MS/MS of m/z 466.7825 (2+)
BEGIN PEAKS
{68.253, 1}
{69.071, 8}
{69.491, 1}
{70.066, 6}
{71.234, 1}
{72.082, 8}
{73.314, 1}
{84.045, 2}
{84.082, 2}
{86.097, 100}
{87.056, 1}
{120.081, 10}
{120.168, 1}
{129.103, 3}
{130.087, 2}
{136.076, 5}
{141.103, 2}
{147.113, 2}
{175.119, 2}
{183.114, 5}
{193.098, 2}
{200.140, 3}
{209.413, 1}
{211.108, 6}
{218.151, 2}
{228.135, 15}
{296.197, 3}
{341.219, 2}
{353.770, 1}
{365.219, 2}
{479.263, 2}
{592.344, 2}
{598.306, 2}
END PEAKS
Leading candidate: INILNFAK
Assignment confidence: 99%
Runners-up: nothing close
Modified residues: none
Chemical formula: C44H73N11O11
Cleavages seen: 6 of 7
Protein match: RanBD1 domain-containing protein (SMACR_06564, A0A8S8ZUH4)
Position in protein: 294-301
Measured neutral mass: 931.550 Da
Explained peaks:
| m/z | ion |
|---|---|
| 86.097 | imm L/I |
| 228.135 | b(2) |
| 120.081 | imm F |
| 211.108 | b(2)-NH3 |
| 200.140 | a(2) |
| 129.103 | y(1)-H2O |
| 365.219 | y(3) |
| 341.219 | b(3) |
| 147.113 | y(1) |
| 592.344 | y(5) |
| 84.082 | imm K-NH3 |
| 130.087 | y(1)-NH3 |
| 218.151 | y(2) |
| 479.263 | y(4) |
| 87.056 | imm N |

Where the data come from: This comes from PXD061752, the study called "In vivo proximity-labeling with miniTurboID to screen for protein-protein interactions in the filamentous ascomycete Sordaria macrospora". The sample analysed here came from Sordaria macrospora. For digestion, trypsin was used. Which instrument? Q Exactive HF. Fragment m/z values are singly charged equivalents where a charge could be assigned, and as recorded otherwise.